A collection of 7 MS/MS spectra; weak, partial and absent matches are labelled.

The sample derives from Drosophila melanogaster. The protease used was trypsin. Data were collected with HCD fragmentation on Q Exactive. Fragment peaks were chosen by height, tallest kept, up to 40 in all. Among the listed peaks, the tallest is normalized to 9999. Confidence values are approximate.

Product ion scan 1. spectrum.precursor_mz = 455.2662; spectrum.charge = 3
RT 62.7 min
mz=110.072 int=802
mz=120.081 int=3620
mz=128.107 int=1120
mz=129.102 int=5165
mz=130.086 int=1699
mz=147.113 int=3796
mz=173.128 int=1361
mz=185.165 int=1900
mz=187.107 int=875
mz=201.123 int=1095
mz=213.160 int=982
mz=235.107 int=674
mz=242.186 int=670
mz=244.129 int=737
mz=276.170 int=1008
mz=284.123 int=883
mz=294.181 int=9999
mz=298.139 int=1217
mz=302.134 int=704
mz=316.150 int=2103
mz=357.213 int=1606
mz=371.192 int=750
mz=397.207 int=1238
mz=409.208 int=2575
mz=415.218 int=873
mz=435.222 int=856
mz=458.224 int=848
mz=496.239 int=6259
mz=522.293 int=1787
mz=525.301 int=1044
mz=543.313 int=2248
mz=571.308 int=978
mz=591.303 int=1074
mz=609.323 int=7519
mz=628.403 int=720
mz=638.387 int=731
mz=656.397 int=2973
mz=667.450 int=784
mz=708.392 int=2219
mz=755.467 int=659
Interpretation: IKDVSLVLSDFK, 99%
Bond coverage: 9 of 11
From protein: LD11307p (Dmel\CG8545, A1Z909)
Ions assigned: imm. F = 120.081, y1-H2O = 129.102, y1-NH3 = 130.086, y1 = 147.113, int. SL-CO = 173.128, int. LV-CO = 185.165, int. VS = 187.107, int. SL = 201.123, int. LV = 213.160, b2 = 242.186, int. KD = 244.129, y2-H2O = 276.170, int. DVS-H2O = 284.123, y2 = 294.181, int. LSD-H2O = 298.139, int. DVS = 302.134, int. LSD = 316.150, b3 = 357.213, y3 = 409.208, int. DVSL = 415.218, y4 = 496.239, b5-H2O = 525.301, b5 = 543.313, y5 = 609.323, a6 = 628.403, b6-H2O = 638.387, b6 = 656.397, y6 = 708.392, b7 = 755.467

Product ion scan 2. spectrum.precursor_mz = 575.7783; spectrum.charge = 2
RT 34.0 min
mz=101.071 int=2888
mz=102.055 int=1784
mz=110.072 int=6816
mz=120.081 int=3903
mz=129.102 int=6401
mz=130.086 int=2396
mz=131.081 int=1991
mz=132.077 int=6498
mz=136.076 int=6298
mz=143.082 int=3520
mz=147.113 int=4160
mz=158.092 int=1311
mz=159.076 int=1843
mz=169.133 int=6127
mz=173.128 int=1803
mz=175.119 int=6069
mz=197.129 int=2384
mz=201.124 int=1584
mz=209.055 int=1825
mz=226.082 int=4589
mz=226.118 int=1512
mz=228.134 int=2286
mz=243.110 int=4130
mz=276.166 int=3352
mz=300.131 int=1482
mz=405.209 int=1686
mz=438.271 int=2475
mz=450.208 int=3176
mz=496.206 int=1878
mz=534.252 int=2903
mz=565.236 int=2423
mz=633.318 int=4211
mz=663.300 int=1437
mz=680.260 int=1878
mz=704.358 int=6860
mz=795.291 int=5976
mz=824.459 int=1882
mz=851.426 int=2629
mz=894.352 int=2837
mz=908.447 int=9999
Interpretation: NQGFAVEETR, 99%
Bond coverage: 8 of 9
From protein: General transcription factor IIE subunit 1 (TfIIEalpha, O96880)
Ions assigned: imm. Q = 101.071, imm. E = 102.055, imm. F = 120.081, y1-NH3 = 158.092, y1 = 175.119, b2-NH3 = 226.082, b2 = 243.110, y2 = 276.166, b3 = 300.131, y3 = 405.209, y4 = 534.252, y5 = 633.318, y6 = 704.358, y7 = 851.426, y8 = 908.447

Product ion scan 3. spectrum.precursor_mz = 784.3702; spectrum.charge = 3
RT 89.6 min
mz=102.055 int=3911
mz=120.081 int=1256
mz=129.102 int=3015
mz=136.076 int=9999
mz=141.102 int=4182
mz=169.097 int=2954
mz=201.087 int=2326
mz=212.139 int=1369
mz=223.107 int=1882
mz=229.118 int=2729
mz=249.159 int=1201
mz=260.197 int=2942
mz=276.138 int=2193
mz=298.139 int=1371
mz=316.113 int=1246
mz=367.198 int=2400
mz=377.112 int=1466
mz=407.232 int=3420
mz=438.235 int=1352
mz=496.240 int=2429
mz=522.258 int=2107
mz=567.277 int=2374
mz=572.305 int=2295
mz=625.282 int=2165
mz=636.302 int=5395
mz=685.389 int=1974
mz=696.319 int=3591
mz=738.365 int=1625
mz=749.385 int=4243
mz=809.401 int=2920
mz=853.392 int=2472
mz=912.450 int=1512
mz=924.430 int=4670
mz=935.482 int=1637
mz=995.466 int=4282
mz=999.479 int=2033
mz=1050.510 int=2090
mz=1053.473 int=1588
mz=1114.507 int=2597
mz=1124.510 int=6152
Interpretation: APPTAEELDAELDSYINDM[+15.9949]KI, 99%
Bond coverage: 17 of 20
From protein: LD24793p (Ref1, Q9V3E7)
Ions assigned: imm. E = 102.055, imm. Y = 136.076, a2 = 141.102, b2 = 169.097, int. AE = 201.087, int. LD = 229.118, y2 = 260.197, int. M[+15.9949]K = 276.138, int. DAE = 316.113, b4 = 367.198, int. NDM[+15.9949] = 377.112, y3 = 407.232, b5 = 438.235, int. PPTAE = 496.240, y4 = 522.258, b6 = 567.277, y5-CH4SO = 572.305, int. PPTAEE = 625.282, y5 = 636.302, y6-CH4SO = 685.389, b7 = 696.319, y6 = 749.385, b8 = 809.401, y7 = 912.450, b9 = 924.430, y8-CH4SO = 935.482, b10 = 995.466, y8 = 999.479, y9-CH4SO = 1050.510, y9 = 1114.507, b11 = 1124.510

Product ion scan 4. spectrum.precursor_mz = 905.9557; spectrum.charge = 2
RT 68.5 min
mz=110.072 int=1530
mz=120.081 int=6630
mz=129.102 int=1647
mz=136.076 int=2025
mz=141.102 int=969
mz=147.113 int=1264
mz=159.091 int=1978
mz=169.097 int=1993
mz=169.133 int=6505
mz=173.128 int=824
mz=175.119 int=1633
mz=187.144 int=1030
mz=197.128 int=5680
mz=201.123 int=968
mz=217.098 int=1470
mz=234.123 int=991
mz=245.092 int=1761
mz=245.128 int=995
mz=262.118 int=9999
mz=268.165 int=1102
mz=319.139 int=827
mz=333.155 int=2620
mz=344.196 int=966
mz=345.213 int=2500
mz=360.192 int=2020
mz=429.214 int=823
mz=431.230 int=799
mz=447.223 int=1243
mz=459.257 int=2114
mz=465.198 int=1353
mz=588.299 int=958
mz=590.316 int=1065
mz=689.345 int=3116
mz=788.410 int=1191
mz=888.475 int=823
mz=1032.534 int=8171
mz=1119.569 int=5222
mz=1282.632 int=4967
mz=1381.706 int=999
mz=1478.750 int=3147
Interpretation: FNAPVYSPFVTENPTK, 99%
Bond coverage: 12 of 15
Ions assigned: imm. F = 120.081, y1-H2O = 129.102, imm. Y = 136.076, int. AP-CO = 141.102, y1 = 147.113, int. AP = 169.097, int. PV-CO = 169.133, int. VT-CO = 173.128, int. PV = 197.128, int. VT = 201.123, a2 = 234.123, b2-NH3 = 245.092, int. PF = 245.128, b2 = 262.118, int. APV = 268.165, b3 = 333.155, int. PFV = 344.196, y3 = 345.213, int. PVY = 360.192, int. APVY = 431.230, int. PVYS = 447.223, y4 = 459.257, y5 = 588.299, y6 = 689.345, y7 = 788.410, y9 = 1032.534, y10 = 1119.569, y11 = 1282.632, y12 = 1381.706, y13 = 1478.750

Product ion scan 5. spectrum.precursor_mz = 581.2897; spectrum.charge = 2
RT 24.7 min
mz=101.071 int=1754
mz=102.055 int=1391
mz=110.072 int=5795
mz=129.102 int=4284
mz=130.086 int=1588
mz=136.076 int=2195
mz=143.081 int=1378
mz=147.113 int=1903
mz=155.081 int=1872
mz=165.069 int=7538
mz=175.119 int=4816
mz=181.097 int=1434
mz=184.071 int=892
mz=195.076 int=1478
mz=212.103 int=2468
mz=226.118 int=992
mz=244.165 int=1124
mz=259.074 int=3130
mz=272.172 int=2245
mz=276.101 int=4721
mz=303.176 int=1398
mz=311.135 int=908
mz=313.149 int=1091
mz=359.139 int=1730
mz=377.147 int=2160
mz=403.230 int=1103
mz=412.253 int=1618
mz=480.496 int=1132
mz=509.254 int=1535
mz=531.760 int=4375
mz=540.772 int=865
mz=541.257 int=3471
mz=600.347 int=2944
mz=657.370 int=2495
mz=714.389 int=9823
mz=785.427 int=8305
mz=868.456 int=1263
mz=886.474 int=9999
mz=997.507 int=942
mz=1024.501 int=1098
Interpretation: M[+15.9949]QTAGGPSLQR, 99%
Bond coverage: 7 of 10
Ions assigned: imm. Q = 101.071, int. GP = 155.081, y1 = 175.119, b2-CH4SO = 212.103, b2-NH3 = 259.074, b2 = 276.101, y2 = 303.176, b3-CH4SO = 313.149, b3-H2O = 359.139, b3 = 377.147, y5 = 600.347, y6 = 657.370, y7 = 714.389, y8 = 785.427, y9-H2O = 868.456, y9 = 886.474, y10-NH3 = 997.507

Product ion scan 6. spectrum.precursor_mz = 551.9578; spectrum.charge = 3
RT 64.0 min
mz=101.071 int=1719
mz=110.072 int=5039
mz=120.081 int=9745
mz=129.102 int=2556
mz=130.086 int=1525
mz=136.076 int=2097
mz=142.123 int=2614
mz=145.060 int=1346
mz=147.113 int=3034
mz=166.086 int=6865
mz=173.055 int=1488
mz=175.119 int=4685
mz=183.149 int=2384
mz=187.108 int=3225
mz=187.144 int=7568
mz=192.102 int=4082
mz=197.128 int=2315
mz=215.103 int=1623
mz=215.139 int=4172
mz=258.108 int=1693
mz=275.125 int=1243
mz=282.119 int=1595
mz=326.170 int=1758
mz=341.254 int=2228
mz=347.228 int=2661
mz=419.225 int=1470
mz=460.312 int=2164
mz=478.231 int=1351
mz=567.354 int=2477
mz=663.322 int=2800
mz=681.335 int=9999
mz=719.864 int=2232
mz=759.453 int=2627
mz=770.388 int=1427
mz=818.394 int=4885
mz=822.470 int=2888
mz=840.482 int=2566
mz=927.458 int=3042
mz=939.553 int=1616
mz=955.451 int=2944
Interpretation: unidentified

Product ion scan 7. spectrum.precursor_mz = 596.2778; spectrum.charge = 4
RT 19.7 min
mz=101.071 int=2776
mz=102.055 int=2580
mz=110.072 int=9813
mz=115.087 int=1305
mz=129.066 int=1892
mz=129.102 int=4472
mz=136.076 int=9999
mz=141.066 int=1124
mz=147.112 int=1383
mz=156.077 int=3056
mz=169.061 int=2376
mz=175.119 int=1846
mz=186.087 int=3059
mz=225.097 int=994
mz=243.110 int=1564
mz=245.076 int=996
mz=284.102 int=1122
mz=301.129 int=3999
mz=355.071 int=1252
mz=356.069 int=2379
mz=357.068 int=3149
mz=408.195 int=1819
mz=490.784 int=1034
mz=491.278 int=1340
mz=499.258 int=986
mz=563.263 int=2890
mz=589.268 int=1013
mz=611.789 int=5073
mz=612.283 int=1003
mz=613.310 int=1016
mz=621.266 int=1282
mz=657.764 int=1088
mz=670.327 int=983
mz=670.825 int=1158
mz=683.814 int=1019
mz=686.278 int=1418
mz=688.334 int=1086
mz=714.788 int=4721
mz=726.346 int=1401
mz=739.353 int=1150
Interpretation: KPSENNDEEDEDGPSPNKRPK, 55%
Ions assigned: imm. E = 102.055, y1-H2O = 129.102, y1 = 147.112, y9++ = 490.784, b6 = 670.327, y13-NH3++ = 726.346